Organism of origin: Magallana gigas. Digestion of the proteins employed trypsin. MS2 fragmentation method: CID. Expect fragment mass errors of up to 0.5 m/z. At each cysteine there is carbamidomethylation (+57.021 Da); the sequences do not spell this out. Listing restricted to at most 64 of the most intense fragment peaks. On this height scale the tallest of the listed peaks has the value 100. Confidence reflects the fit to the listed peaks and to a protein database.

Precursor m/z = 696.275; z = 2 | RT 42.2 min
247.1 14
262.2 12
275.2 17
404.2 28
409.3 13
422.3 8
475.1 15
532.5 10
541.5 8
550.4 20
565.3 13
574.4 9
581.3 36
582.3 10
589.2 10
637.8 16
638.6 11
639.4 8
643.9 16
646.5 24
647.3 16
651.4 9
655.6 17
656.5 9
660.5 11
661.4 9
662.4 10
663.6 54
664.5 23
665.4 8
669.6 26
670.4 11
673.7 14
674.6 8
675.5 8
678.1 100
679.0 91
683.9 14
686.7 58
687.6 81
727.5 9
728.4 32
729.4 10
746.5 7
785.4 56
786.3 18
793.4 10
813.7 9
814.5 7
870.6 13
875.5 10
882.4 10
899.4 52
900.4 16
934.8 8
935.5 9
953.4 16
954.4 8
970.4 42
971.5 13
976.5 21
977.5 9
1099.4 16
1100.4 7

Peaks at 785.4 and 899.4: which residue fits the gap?
gap=114.0; residue=asparagine (N); residue mass=114.0

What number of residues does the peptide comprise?
Number of residues: 12.

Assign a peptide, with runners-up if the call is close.
EYEANGM(ox)GDFDK
Est. probability: 0.99

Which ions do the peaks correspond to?
precursor-H2O^2 at 687.6, y7 at 785.4, y8 at 899.4, y9 at 970.4, y5 at 581.3, y6 at 728.4, b3-H2O at 404.2, y10^2 at 550.4, y7 M+1 at 786.3, b2-H2O at 275.2, y8 M+1 at 900.4, y9-NH3 at 953.4, y10 at 1099.4, b4-H2O at 475.1, y3 at 409.3, y9 M+1 at 971.5, y2 at 262.2, y8-NH3 at 882.4, y6 M+1 at 729.4, b5-H2O at 589.2, y5 M+1 at 582.3, b3 at 422.3, y9-NH3 M+1 at 954.4, y10 M+1 at 1100.4

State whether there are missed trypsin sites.
No missed cleavages.

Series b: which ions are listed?
b3.

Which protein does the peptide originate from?
SH3 domain-containing protein (A0A8W8NMK0), residues 694 to 705 (other genes whose proteins hold it: 3).